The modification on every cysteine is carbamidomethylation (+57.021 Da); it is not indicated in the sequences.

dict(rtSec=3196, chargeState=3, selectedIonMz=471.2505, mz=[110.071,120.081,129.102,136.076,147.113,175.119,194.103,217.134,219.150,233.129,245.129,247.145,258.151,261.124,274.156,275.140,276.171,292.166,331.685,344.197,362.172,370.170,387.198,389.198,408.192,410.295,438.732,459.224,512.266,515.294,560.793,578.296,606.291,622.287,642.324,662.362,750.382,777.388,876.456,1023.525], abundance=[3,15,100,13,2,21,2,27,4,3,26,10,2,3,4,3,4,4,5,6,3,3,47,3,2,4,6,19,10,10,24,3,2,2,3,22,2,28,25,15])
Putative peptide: KYPFVDFKPDR (0.99)
Theoretical neutral mass: 1410.7296 Da | Precursor mass error: +0.1 ppm | Cleavages seen: 9 of 10 | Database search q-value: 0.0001 | Taxon: Dehalobacter restrictus | Observed mass: 1410.730 Da | Order not fixed by the main ion series: P9-D10
Peak annotations: 175.119 y1, 387.198 y3, 194.103 y3^2, 515.294 y4, 258.151 y4^2, 662.362 y5, 331.685 y5^2, 777.388 y6, 389.198 y6^2, 876.456 y7, 438.732 y7^2, 1023.525 y8, 512.266 y8^2, 560.793 y9^2, 642.324 y10^2, 292.166 b2, 750.382 b6, 370.170 y3-NH3, 274.156 b2-H2O, 275.140 b2-NH3, 217.134 int(PF-CO), 219.150 int(FV-CO), 233.129 int(YP-CO), 245.129 int(PF), 247.145 int(FV), 261.124 int(YP), 276.171 int(FK), 344.197 int(PFV), 362.172 int(FVD), 408.192 int(YPF), 459.224 int(PFVD), 606.291 int(PFVDF), 120.081 imm(F), 136.076 imm(Y)

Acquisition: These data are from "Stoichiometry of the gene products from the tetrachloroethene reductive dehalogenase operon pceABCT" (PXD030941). Organism: Dehalobacter restrictus. Cell-free extracts and soluble and membrane fractions from cultures grown on H2 with tetrachloroethene were analysed by discovery shotgun proteomics. These runs guided peptide selection for a targeted, heavy-peptide quantification. enzyme=trypsin. Instrument: Orbitrap Exploris 480 (fragmentation by HCD).